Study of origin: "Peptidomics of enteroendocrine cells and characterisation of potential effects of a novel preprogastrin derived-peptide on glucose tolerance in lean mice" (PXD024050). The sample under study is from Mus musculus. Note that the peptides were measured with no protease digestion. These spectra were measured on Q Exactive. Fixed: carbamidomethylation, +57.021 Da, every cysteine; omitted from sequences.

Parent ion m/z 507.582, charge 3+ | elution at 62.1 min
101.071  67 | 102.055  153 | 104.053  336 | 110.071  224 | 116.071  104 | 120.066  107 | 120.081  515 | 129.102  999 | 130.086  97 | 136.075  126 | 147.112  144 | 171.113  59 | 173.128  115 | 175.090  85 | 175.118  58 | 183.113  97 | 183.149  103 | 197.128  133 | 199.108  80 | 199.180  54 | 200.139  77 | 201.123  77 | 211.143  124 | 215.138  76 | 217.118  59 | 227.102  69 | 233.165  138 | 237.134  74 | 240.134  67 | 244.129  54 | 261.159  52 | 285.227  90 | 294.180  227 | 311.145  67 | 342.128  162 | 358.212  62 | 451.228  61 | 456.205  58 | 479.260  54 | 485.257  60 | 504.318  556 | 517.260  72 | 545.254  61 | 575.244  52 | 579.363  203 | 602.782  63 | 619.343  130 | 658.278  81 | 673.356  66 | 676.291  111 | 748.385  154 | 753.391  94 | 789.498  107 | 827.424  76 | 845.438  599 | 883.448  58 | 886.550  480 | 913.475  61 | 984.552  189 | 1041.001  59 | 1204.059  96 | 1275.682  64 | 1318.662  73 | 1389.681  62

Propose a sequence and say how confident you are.
MAKEDTPEDPLFK - near certain, 99%

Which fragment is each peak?
E immonium 102.055 | M immonium 104.053 | F immonium 120.081 | y1-H2O 129.102 | y1-NH3 130.086 | y1 147.112 | a2 175.090 | y2 294.180 | internal PED 342.128 | internal PLF 358.212 | y4 504.318 | b5 575.244 | y5 619.343 | b6-H2O 658.278 | b6 676.291 | y6 748.385 | y7-H2O 827.424 | y7 845.438 | y12 1389.681